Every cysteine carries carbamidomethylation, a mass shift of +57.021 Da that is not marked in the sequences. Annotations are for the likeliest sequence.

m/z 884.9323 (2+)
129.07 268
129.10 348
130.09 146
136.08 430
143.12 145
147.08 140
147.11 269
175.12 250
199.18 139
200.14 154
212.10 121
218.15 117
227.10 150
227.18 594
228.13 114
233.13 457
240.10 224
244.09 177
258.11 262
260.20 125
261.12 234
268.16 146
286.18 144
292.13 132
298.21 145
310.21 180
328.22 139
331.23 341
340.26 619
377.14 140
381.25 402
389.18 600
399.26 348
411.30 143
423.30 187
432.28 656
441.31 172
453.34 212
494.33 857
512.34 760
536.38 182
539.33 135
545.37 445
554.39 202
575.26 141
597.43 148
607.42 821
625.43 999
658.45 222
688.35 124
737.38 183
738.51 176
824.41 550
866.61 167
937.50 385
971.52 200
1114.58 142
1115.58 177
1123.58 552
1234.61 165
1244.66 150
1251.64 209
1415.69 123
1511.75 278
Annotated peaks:
y1-H2O	129.10
y1-NH3	130.09
Y immonium	136.08
y1	147.11
y2-H2O	200.14
y2	218.15
b2-H2O	240.10
b2	258.11
int(QPY)	389.18
int(PYQW)	575.26
int(PYQWL)	688.35
y6	737.38
y7	824.41
y8	937.50
y9	1123.58
y10-NH3	1234.61
y10	1251.64
y12	1511.75
Top hit: EQPYQWLSYQEVAK
Certainty: 99%
Mods: none
Chemical formula: C82H117N19O25
Calculated mass: 1767.8468 Da
Explained intensity: 28%
Species: Mus musculus
Termini: one end was not made by the enzyme
Order taken from the database: E1-Q2, P3-Y4, Y9-V12

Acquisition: The material is from Mus musculus. Sample conditions: genotype: wild type. The proteins had been digested by trypsin. Peptides were fragmented with HCD and the spectra were recorded on Q Exactive Plus.